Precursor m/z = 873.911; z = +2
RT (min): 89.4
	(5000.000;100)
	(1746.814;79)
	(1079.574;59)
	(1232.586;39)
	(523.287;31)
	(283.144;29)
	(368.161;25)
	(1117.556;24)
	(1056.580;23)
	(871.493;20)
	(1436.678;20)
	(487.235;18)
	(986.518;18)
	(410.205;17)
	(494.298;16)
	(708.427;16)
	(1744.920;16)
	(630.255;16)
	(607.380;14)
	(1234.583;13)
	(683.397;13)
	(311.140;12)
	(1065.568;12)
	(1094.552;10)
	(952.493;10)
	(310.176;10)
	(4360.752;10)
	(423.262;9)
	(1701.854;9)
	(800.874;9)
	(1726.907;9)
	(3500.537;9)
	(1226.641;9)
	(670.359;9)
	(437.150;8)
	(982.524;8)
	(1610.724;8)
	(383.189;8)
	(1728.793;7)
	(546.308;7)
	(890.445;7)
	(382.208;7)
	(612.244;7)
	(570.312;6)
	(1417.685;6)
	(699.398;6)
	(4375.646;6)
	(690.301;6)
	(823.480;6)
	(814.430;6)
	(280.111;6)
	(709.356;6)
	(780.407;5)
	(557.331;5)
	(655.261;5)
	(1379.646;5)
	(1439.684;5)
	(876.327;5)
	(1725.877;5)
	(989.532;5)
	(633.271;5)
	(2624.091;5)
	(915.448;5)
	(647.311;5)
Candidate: FYGFDMDYTLALYK
Probability correct: 99%
Chemical formula: C85H115N15O23S
Calculated monoisotopic mass: 1745.8011 Da
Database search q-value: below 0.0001
Measured neutral mass: 1745.807 Da
Stretches of unproven order: F1-Y2, Y13-K14
Fragment annotation: [(283.14, "a2"), (310.18, "y2"), (311.14, "b2"), (368.16, "b3"), (423.26, "y3"), (494.30, "y4"), (607.38, "y5"), (612.24, "b5-H2O"), (630.26, "b5"), (708.43, "y6"), (871.49, "y7"), (876.33, "b7"), (986.52, "y8"), (1117.56, "y9"), (1232.59, "y10"), (1379.65, "y11"), (1436.68, "y12"), (1746.81, "precursor")]

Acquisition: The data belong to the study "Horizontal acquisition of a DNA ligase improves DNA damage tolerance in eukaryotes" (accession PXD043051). The sample under study is from Adineta vaga. Conditions of this sample: material: whole animal soluble protein extract. Digested with trypsin. Instrument used: timsTOF Pro.